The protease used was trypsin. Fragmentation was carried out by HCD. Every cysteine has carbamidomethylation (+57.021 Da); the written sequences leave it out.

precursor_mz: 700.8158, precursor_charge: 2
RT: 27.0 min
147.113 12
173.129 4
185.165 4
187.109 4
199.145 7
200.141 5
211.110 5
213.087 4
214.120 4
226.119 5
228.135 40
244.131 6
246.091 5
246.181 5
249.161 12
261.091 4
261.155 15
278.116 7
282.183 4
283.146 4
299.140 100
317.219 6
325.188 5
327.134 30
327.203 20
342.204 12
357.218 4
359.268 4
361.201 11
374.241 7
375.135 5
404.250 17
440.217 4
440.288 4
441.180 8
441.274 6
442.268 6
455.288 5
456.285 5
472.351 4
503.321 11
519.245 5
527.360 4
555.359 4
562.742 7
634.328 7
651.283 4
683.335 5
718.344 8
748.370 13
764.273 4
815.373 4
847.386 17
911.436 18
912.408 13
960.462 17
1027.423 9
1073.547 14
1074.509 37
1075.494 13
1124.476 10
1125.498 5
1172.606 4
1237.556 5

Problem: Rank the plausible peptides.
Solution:
#1 YYYYNMELNK (prob. 0.99)

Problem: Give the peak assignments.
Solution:
y1: 147.113
y2-NH3: 244.131
y2: 261.155
a2: 299.140
b2: 327.134
y3-NH3: 357.218
y3: 374.241
internal-NME: 375.135
internal-YYN: 441.180
y5: 634.328
y6: 748.370
y7: 911.436
y8: 1074.509
y9: 1237.556

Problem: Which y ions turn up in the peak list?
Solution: y1, y2, y3, y5, y6, y7, y8 and y9.

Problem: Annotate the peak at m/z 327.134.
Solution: m/z 327.134 is identified as b2, representing the first 2 residues (YY), charge 1+.